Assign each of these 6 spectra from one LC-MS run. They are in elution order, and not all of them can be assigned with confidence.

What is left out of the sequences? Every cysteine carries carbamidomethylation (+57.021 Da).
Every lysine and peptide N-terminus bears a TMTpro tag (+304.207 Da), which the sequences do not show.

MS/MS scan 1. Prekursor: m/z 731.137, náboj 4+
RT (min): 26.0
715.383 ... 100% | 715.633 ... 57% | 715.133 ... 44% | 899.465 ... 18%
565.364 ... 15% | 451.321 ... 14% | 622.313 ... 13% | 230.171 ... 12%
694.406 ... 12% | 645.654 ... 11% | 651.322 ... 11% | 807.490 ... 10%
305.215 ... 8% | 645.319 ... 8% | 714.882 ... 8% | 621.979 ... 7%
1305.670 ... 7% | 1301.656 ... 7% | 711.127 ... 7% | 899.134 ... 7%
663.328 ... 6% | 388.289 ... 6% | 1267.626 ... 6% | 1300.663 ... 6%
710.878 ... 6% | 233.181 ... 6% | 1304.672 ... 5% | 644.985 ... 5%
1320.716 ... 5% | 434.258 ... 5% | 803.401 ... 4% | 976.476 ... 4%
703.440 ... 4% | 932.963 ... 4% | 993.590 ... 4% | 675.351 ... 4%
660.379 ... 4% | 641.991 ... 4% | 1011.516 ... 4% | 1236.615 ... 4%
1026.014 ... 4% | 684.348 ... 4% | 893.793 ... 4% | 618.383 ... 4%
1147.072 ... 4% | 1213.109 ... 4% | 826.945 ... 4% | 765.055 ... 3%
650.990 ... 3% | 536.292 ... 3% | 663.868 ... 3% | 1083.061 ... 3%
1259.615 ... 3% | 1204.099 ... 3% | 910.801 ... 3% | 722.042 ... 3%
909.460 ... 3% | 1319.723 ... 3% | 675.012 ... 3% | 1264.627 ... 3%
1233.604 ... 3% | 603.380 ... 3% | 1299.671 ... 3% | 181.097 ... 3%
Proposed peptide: ENDKTEEM(ox)PNDSVLENK isolated at M+1 85%
Fragment annotation: intact tag 305.215, b(1) 434.258, y(1) 451.321, y(2) 565.364, b(3)-H2O 645.319, b(3) 663.328, y(3) 694.406, parent-CH4SO++++ 714.882, parent-CH4SO++++ isotope 715.133, parent-CH4SO++++ 2nd isotope 715.383, parent-CH4SO++++ 3rd isotope 715.633, y(4) 807.490, y(6) 993.590, y(9) 1319.723, y(9) isotope 1320.716

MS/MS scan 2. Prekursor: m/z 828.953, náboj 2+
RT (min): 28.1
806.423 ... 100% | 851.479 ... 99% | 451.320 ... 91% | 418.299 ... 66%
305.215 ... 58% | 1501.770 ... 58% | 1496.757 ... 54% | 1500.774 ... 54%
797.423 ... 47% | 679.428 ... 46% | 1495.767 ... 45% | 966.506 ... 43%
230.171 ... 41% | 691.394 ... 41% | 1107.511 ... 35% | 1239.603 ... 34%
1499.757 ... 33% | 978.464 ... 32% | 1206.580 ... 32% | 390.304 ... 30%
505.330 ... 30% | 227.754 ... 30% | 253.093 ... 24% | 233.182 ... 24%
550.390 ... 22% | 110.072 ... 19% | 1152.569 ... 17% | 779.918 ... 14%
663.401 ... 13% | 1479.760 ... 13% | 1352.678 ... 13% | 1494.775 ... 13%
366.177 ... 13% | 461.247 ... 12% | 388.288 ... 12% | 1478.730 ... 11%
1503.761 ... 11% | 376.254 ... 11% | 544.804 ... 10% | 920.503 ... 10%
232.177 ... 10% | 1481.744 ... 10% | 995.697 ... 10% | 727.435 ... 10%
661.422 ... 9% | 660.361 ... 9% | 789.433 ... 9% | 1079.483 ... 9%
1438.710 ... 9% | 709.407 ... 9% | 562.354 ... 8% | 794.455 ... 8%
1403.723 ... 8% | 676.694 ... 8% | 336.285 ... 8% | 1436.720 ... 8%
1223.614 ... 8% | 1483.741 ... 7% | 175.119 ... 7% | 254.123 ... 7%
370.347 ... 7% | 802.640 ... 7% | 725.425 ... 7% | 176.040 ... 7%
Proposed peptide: LSGEN(deam)GDEVK 99%
Fragment annotation: intact tag 305.215, a(1) 390.304, b(1) 418.299, y(1) 451.320, b(2) 505.330, y(2) 550.390, b(3) 562.354, y(3)-H2O 661.422, a(4) 663.401, y(3) 679.428, b(4) 691.394, y(4) 794.455, b(5) 806.423, y(5) 851.479, y(6) 966.506, b(7) 978.464, b(8) 1107.511, y(8) 1152.569, b(9) 1206.580, y(9) 1239.603

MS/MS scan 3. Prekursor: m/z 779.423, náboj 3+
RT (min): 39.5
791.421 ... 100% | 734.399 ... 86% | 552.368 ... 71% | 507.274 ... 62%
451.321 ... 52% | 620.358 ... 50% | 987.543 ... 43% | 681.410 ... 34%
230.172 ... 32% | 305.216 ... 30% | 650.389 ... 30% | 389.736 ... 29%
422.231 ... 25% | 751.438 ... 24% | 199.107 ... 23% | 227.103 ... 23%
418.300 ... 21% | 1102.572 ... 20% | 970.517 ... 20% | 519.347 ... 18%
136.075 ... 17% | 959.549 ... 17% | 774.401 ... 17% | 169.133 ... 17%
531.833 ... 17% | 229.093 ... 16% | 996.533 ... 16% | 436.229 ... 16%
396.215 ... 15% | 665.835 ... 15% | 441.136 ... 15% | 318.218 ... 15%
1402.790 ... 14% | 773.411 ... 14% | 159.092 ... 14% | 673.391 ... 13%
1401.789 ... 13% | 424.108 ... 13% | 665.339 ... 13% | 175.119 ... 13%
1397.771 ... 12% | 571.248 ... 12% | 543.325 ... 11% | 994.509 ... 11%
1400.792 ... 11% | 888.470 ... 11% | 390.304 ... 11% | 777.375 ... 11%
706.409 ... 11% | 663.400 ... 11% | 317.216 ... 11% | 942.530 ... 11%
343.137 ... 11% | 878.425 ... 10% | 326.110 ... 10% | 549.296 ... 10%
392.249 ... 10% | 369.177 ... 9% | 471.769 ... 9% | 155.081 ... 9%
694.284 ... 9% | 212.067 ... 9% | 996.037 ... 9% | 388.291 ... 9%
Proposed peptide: SDLNGPVDNNNIPETK isolated at M+1 98%
Fragment annotation: GP internal 155.081, PE-CO internal 199.107, PE internal 227.103, NN internal 229.093, intact tag 305.216, NNN internal 343.137, GPVD internal 369.177, y(4)++ 389.736, b(1) 392.249, y(1) 451.321, b(2) 507.274, y(2) 552.368, b(3) 620.358, y(3)-H2O 663.400, y(3) 681.410, a(4) 706.409, b(4) 734.399, parent-NH3+++ 773.411, b(5)-NH3 774.401, b(5) 791.421, b(6) 888.470, a(7) 959.549, b(7)-NH3 970.517, b(7) 987.543, b(8) 1102.572

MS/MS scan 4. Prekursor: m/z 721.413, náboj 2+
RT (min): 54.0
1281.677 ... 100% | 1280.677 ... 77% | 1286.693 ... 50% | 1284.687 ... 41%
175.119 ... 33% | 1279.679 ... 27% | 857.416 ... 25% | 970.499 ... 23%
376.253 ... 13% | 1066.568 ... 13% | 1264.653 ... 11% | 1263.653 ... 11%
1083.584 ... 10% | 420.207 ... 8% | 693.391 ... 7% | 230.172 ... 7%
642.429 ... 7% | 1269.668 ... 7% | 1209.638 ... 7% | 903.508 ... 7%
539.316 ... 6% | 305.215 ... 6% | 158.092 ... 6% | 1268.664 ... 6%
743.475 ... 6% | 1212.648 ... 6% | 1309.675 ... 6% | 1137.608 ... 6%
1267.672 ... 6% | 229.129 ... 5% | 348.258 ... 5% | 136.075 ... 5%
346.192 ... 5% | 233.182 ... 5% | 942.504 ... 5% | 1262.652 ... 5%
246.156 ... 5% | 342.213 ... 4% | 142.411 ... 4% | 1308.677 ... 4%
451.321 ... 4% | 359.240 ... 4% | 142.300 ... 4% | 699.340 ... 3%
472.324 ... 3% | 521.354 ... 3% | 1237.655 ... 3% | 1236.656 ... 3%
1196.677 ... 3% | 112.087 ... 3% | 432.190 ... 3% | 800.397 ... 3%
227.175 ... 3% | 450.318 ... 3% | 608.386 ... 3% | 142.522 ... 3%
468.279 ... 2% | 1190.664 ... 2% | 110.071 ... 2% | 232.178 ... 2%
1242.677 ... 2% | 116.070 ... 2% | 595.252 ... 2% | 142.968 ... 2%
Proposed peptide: AYCTGLLLAR 99%
Fragment annotation: Imm-R-NH3 112.087, Imm-Y 136.075, y(1)-NH3 158.092, y(1) 175.119, y(2)-NH3 229.129, y(2) 246.156, intact tag 305.215, y(3)-NH3 342.213, a(1) 348.258, y(3) 359.240, b(1) 376.253, CTGL internal 432.190, y(4) 472.324, b(2) 539.316, y(6) 642.429, b(3) 699.340, y(7) 743.475, b(4) 800.397, b(5) 857.416, y(8) 903.508, a(6) 942.504, b(6) 970.499, y(9) 1066.568, b(7) 1083.584, b(8) 1196.677

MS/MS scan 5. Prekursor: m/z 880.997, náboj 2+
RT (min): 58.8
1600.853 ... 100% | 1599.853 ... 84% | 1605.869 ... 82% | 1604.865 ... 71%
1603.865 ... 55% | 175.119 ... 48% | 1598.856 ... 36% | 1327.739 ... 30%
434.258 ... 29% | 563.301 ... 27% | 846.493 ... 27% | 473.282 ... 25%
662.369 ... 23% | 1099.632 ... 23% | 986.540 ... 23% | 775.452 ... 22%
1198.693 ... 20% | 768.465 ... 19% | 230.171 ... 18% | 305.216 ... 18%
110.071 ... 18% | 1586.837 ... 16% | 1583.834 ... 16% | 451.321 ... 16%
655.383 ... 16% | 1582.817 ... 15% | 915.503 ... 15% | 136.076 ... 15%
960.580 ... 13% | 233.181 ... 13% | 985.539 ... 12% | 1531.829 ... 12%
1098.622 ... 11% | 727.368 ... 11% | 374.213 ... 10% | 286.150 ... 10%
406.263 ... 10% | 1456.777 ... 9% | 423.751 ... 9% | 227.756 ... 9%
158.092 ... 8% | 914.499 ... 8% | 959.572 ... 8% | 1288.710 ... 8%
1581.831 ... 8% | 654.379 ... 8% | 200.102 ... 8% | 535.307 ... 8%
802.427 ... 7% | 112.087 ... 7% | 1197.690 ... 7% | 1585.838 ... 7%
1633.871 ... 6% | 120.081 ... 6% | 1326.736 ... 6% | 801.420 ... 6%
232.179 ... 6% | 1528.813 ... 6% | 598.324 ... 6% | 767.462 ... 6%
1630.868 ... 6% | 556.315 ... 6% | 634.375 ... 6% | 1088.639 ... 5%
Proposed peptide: EEVLALQAEVAQR isolated at M+1 99%
Fragment annotation: Imm-R-NH3 112.087, y(1)-NH3 158.092, y(1) 175.119, y(2)-NH3 286.150, intact tag 305.216, y(3) 374.213, a(1) 406.263, b(1) 434.258, y(4) 473.282, a(2) 535.307, b(2) 563.301, a(3) 634.375, b(3) 662.369, b(4) 775.452, y(7) 801.420, y(7) isotope 802.427, b(5) 846.493, y(8) 914.499, y(8) isotope 915.503, b(6) 959.572, b(6) isotope 960.580, y(9) 985.539, y(9) isotope 986.540, y(10) 1098.622, y(10) isotope 1099.632, y(11) 1197.690, y(11) isotope 1198.693, y(12) 1326.736, y(12) isotope 1327.739

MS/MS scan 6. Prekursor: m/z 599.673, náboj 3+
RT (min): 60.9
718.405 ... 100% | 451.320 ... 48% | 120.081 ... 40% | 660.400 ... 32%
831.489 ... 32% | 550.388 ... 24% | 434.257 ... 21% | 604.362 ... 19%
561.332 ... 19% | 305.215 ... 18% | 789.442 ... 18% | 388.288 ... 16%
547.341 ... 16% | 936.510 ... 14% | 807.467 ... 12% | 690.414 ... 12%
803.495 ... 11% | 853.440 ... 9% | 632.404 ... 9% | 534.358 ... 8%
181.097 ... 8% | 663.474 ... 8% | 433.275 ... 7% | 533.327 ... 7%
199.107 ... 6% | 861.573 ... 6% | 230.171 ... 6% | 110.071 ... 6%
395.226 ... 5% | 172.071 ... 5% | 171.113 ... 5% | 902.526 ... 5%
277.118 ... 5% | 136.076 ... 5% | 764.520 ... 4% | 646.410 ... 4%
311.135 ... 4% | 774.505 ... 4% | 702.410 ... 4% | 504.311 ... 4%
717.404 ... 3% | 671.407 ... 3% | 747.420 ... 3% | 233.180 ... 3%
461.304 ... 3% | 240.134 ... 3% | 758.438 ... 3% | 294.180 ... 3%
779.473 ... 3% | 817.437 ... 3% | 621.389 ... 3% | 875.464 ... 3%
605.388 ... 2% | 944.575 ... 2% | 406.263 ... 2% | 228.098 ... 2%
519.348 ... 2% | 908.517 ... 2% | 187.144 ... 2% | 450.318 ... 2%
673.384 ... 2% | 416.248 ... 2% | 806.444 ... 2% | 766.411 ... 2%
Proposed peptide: EIGNIISD(-h2o)AM(ox)K 60% or EIGNIIS(-h2o)DAM(ox)K 25%
Fragment annotation (best match): intact tag 305.215, a(1) 406.263, b(1) 434.257, y(1) 451.320, a(2) 519.348, y(2)-CH4SO 534.358, b(2) 547.341, b(3) 604.362, y(10)-H2O++ 673.384, a(4) 690.414, y(4)-CH4SO 702.410, b(4) 718.405, y(4) 766.411, y(5)-CH4SO 789.442, a(5) 803.495, b(5) 831.489, y(5) 853.440, y(6)-CH4SO 902.526, b(6) 944.575

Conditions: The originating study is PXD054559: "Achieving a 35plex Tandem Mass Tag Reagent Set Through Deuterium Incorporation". The sample derives from Homo sapiens. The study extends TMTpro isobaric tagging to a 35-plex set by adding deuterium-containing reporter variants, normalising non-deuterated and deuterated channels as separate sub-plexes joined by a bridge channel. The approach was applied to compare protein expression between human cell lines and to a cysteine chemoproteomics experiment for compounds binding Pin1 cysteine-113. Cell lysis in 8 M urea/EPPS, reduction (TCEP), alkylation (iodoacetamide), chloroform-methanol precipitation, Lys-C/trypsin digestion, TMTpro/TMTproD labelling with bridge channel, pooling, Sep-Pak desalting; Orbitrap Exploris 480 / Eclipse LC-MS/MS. Sample details: material: cells. Digestion: trypsin. Acquired with HCD fragmentation.